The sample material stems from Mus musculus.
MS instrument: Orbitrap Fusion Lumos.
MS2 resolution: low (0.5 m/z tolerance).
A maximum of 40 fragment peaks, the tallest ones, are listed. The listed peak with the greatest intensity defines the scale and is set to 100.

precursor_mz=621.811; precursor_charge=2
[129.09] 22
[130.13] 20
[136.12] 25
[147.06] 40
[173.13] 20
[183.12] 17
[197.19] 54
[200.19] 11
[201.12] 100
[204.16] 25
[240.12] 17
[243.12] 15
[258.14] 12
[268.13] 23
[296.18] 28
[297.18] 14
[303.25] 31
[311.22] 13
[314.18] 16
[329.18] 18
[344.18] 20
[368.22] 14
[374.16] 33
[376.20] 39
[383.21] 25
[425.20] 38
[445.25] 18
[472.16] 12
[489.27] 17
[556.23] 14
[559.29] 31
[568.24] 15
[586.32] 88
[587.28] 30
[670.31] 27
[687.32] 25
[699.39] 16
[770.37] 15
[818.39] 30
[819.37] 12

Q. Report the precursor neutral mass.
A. It comes to 1241.607 Da, via (m/z − 1.00728) × 2.

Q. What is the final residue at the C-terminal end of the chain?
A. Lysine, K.

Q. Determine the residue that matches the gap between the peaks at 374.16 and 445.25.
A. Subtraction gives 71.09, which matches the residue mass of alanine (A) (71.04).

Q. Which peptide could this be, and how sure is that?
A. (-nh3)-QLAEMQNAAGVK, 0.99

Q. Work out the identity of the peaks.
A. 129.09 y1-H2O, 147.06 y1, 197.19 a2, 268.13 a3, 296.18 b3, 303.25 y3, 344.18 y7(2+), 374.16 y4, 425.20 b4, 445.25 y5, 556.23 b5, 559.29 y6, 670.31 y7-NH3, 687.32 y7, 770.37 a7, 818.39 y8, 819.37 y8 M+1

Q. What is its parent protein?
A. Neurexin-3 (Nrxn3, Q6P9K9), residues 625 to 636.

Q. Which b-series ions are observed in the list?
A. b3, b4 and b5.

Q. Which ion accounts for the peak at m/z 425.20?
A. The m/z 425.20 peak is b4, meaning the first 4 residues (QLAE), charge 1+.

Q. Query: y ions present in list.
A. y1, y3, y4, y5, y6, y7 and y8.